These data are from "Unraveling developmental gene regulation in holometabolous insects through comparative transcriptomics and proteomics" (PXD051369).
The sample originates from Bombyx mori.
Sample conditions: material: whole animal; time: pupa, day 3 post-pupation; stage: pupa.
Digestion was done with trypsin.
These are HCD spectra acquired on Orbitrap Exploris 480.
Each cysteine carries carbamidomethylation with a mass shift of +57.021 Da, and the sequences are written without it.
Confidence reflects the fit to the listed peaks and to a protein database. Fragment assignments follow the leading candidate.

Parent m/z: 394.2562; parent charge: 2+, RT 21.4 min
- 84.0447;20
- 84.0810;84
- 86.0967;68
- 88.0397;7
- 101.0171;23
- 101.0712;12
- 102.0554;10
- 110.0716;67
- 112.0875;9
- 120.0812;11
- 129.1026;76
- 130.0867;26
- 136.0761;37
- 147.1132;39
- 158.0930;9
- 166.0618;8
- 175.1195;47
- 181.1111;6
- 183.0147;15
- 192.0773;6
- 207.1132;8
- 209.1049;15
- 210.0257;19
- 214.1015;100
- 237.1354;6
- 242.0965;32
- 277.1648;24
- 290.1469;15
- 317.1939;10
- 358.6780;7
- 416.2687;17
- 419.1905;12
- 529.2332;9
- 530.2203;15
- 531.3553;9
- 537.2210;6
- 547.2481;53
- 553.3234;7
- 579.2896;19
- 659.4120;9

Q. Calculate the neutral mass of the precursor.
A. Evaluating 2 × (m/z − 1.00728) gives 786.498 Da.

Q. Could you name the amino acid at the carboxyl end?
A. It is lysine (K).

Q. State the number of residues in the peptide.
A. The peptide is 7 residues long.

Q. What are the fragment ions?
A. 147.1132 is y1+ +K, 531.3553 is y5+, 659.4120 is y6+ +Q, 129.1026 is y1-H2O+, 130.0867 is y1-NH3+, 84.0447 is immonium Q-NH3, 84.0810 is immonium K-NH3, 86.0967 is immonium L/I, 101.0712 is immonium Q

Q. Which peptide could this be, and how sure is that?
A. KQAVTIK
Posterior probability: 85%
Not ruled out: KDGKVIK [5%]
The evidence is split between these peptides.

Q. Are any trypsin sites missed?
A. 1, after K1.